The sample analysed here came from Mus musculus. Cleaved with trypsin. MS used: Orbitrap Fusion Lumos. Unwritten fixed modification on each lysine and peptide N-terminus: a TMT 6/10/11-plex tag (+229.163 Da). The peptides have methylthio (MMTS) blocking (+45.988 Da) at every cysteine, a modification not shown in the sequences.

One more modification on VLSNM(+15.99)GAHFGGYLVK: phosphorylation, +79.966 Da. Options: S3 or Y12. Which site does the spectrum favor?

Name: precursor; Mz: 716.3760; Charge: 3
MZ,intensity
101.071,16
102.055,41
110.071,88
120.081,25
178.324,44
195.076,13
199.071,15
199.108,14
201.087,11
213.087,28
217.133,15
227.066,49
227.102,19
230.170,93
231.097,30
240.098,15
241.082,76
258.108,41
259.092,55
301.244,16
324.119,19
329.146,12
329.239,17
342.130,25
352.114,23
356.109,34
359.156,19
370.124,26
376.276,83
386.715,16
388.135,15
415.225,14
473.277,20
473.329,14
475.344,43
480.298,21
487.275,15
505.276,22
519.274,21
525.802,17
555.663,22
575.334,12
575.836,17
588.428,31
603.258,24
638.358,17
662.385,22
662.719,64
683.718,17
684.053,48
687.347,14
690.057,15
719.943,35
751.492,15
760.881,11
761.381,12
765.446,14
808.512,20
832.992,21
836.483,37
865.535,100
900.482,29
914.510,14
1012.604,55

Fits S3, not Y12: y5 at 808.512, y6 at 865.535 and y7 at 1012.604. The modification is on S3: VLS(+79.97)NM(+15.99)GAHFGGYLVK.

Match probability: 99%
Marked peaks:
imm. H 110.071
imm. F 120.081
tag ion 230.170
a1 301.244
b1 329.239
y1 376.276
y2 475.344
b8-H3PO4++ 519.274
y8++ 575.334
y3 588.428
precursor-H3PO4+++ 683.718
y4 751.492
y5 808.512
y6 865.535
b7-H3PO4 900.482
y7 1012.604